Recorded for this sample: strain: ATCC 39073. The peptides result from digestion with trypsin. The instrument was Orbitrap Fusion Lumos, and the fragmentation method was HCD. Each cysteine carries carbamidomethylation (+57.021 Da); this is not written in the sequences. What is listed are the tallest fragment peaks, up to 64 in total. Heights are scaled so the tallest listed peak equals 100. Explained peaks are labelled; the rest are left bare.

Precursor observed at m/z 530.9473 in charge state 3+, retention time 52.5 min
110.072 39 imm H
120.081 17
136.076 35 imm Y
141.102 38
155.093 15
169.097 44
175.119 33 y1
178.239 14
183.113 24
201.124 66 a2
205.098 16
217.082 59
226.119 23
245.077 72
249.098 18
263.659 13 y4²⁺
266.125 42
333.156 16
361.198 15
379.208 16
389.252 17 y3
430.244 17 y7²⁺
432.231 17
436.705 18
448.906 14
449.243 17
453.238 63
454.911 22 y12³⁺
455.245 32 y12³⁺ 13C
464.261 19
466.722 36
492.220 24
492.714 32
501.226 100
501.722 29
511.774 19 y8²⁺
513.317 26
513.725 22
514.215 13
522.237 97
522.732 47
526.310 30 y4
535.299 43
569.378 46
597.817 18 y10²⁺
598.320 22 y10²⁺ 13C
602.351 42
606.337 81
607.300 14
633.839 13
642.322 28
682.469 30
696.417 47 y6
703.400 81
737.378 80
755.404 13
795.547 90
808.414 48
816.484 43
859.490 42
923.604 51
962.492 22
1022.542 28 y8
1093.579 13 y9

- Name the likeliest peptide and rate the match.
  EVPATAYYGIHTLR, probability 0.99
Further peaks fit a co-eluting peptide: VGPAMAAAFAR [z=2] - 464.26 [y4] | 535.30 [y5] | 606.34 [y6] | 737.38 [y7] | 808.41 [y8] | 962.49 [y10]